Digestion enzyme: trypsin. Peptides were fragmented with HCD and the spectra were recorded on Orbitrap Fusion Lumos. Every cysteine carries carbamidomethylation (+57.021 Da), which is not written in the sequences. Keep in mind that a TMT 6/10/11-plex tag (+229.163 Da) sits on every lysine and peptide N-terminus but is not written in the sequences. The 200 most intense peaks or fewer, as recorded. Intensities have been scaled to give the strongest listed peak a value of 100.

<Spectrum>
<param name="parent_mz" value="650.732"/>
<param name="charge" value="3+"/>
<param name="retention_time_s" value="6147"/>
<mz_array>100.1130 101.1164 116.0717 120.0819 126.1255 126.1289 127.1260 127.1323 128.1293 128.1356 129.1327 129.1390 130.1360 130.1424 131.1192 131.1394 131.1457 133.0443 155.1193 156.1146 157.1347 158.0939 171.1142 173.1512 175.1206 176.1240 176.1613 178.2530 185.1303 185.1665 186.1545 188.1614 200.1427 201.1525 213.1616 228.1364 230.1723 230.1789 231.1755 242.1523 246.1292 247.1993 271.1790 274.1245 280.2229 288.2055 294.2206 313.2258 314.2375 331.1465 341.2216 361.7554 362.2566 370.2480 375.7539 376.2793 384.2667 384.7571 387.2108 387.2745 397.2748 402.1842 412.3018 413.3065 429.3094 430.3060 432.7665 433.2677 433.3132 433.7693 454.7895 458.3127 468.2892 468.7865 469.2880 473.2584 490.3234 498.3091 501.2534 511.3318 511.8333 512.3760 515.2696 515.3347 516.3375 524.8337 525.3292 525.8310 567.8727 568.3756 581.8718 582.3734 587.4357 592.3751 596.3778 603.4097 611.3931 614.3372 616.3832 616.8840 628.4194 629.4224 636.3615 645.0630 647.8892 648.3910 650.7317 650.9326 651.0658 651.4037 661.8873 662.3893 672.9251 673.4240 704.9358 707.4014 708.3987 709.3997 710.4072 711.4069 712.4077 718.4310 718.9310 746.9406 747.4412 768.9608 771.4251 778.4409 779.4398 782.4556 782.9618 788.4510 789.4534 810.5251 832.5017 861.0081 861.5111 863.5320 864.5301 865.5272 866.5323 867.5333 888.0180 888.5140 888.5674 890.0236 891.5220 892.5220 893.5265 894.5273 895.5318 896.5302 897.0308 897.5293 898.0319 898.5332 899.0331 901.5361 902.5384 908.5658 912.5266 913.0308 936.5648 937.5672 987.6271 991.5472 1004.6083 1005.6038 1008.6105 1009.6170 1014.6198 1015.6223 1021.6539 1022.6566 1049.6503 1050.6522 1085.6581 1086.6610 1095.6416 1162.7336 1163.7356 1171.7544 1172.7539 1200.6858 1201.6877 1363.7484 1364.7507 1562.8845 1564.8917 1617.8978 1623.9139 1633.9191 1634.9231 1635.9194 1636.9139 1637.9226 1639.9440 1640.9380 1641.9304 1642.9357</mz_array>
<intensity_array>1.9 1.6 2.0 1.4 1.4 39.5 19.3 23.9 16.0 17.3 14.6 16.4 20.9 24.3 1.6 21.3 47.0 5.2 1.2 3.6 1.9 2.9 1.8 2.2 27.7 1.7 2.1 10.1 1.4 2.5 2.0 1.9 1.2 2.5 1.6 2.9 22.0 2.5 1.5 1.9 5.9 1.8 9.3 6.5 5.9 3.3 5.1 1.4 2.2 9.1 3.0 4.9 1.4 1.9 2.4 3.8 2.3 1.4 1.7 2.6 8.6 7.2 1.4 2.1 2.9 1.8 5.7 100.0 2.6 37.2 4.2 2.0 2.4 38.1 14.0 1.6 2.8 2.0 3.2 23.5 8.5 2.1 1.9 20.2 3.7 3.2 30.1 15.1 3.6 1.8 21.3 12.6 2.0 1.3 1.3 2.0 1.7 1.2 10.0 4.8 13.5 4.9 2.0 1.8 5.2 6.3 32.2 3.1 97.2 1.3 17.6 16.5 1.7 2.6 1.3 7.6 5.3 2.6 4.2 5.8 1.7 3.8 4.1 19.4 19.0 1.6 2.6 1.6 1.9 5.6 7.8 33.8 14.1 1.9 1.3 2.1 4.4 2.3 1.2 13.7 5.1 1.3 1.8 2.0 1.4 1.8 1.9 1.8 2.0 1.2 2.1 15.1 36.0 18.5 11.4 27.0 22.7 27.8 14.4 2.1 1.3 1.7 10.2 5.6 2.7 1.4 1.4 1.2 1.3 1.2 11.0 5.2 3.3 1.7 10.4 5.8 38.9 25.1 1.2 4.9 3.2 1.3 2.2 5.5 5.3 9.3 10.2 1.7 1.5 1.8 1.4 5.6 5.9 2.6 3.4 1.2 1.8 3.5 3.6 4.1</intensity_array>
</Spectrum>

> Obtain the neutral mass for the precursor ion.
First m/z − 1.00728, then × 3: 1949.174 Da.

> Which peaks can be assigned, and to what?
y1 +R (175.1206), y2 +I (288.2055), y3 +V (387.2745), y4 +A (458.3127), y5 +G (515.3347), y6 +L (628.4194), y7 +C (788.4510), y8 +I (901.5361), y9 +I (1014.6198), y10 +A (1085.6581), y11 +D (1200.6858), y12 +Y (1363.7484), b1 +K (587.4357), b1 2+ (294.2206), b2 2+ +Y (375.7539), b3 +D (865.5272), b3 2+ (433.2677), b4 +A (936.5648), b4 2+ (468.7865), b5 +I (1049.6503), b5 2+ (525.3292), b6 +I (1162.7336), b6 2+ (581.8718), b7 2+ +C (661.8873), b8 2+ +L (718.4310), b9 2+ +G (746.9406), b10 2+ +A (782.4556), y1-NH3 (158.0939), y2-NH3 (271.1790), y3-NH3 (370.2480), y5-NH3 (498.3091), y6-NH3 (611.3931), y7-NH3 (771.4251), a4 (908.5658), a5 (1021.6539), parent 3+ (650.7317), AI-CO internal (157.1347), LG internal (171.1142), AI internal (185.1303), VI-CO internal (185.1665), VI internal (213.1616), GAV internal (228.1364), LGA internal (242.1523), IC-CO internal (246.1292), IC internal (274.1245), CLG internal (331.1465), LGAV internal (341.2216), IIC internal (387.2108), CLGA internal (402.1842), immonium C(cam) (133.0443), tag ion (230.1723), tag reporter (126.1255), tag reporter (126.1289), tag reporter (127.1260), tag reporter (127.1323), tag reporter (128.1293), tag reporter (128.1356), tag reporter (129.1327), tag reporter (129.1390), tag reporter (130.1360), tag reporter (130.1424), tag reporter (131.1394), tag reporter (131.1457), y1 iso1 (176.1240), tag ion iso1 (231.1755), b3 2+ iso1 (433.7693), b4 2+ iso1 (469.2880), y5 iso1 (516.3375), b5 2+ iso1 (525.8310), b6 2+ iso1 (582.3734), y6 iso1 (629.4224), b7 2+ iso1 (662.3893), b8 2+ iso1 (718.9310), b9 2+ iso1 (747.4412), b10 2+ iso1 (782.9618), y7 iso1 (789.4534), b3 iso1 (866.5323), b3 iso2 (867.5333), y8 iso1 (902.5384), b4 iso1 (937.5672), y9 iso1 (1015.6223), a5 iso1 (1022.6566), b5 iso1 (1050.6522), y10 iso1 (1086.6610), b6 iso1 (1163.7356), y11 iso1 (1201.6877), y12 iso1 (1364.7507)

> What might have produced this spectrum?
1) KYDAIICLGAVIR	99%

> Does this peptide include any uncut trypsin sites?
Count: 1. Location: after K1.

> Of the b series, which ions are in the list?
b1, b2, b3, b4, b5, b6, b7, b8, b9 and b10.

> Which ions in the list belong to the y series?
y1, y2, y3, y4, y5, y6, y7, y8, y9, y10, y11 and y12.